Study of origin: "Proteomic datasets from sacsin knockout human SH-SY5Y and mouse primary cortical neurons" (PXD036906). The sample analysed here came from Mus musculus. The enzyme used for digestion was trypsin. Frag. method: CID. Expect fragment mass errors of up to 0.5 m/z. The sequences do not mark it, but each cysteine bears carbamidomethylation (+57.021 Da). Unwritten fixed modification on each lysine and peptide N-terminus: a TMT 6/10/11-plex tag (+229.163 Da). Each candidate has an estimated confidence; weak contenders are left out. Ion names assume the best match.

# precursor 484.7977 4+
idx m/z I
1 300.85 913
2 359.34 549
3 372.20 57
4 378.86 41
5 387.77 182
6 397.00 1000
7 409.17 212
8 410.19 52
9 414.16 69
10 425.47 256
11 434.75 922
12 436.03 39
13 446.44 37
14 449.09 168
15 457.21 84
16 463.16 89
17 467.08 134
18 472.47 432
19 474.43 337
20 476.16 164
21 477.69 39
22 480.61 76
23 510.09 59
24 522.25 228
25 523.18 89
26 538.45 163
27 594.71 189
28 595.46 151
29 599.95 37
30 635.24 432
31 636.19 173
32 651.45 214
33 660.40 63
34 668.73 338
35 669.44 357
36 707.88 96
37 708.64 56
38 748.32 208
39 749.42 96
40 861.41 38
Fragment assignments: 397.00 b8^3, 434.75 b9^3, 300.85 b3^2, 359.34 b7^3, 635.24 y5, 472.47 b10^3, 668.73 y11^2, 474.43 b6^2, 522.25 y4, 651.45 b9^2, 409.17 y3, 748.32 y6, 594.71 b8^2, 636.19 y5+i, 538.45 b7^2, 749.42 y6+i, 707.88 b10^2, 523.18 y4+i, 457.21 a2, 414.16 y10^3, 510.09 b11^3, 410.19 y3+i, 861.41 y7, 446.44 y11^3
Top candidate: RVDPLHQLILLFSR (99%)
Molecular formula: C87[13C]4H151N24[15N]O21 | Theoretical neutral mass: 1935.1621 Da | Share of listed intensity explained: 78% | Bonds covered: 8 of 13 | Protein match: Ryanodine receptor 2 (Ryr2, E9Q401) | Taxon: Mus musculus | Order taken from the database: R1-D3, L5-H6, F12-R14